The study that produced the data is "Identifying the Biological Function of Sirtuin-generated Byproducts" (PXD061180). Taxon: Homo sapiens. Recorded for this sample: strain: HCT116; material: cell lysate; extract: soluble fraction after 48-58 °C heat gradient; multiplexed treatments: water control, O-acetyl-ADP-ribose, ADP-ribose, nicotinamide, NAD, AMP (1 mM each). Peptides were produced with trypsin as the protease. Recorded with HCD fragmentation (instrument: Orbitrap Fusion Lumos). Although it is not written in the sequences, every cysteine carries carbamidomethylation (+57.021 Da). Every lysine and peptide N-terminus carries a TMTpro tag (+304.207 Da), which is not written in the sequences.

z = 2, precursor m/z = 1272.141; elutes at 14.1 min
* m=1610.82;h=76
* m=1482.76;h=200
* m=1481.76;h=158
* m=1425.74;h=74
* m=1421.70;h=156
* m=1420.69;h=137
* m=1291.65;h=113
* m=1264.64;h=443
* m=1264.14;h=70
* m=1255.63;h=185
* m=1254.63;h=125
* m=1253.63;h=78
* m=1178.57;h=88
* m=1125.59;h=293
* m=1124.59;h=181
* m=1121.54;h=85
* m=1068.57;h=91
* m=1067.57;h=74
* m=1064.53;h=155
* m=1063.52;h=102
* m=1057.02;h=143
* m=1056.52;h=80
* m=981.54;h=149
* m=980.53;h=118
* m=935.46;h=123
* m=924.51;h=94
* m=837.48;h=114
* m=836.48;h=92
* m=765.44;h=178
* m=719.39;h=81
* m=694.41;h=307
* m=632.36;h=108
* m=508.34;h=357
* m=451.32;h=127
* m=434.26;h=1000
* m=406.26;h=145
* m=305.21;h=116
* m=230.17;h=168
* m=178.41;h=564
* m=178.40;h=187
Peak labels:
y1	451.32
y2	508.34
y4	694.41
y5	765.44
y6	836.48
y8	980.53
y9	1067.57
y10	1124.59
y11	1253.63
b1	434.26
b3	632.36
b4	719.39
b6	935.46
b7	1063.52
a1	406.26
tag ion	305.21
y9 isotope	1068.57
Proposed sequence: EPTSSEQGGLEGSGSAAGEGK
Confidence: 99%
Mods: only the fixed ones | Molecular formula: C92[13C]14H173N25[15N]4O42 | Precursor neutral mass: 2542.267 Da